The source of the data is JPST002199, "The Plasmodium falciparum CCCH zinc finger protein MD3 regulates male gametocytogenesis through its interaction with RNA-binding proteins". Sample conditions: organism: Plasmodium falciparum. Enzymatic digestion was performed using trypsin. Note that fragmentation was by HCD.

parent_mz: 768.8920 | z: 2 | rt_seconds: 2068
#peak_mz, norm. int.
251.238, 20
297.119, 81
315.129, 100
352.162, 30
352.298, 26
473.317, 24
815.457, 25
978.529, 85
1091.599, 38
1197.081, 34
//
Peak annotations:
ion	m/z
y4	473.317
y7 +ENV	815.457
y8 +Y	978.529
y9 +L	1091.599
b3 +EAN	315.129
b3-H2O	297.119
Possible sequences: {"EANMLYENVNVLK": "90%"}
Modified residues: none; Theoretical neutral mass: 1535.7654 Da; Explained intensity: 76%; Measured neutral mass: 1535.769 Da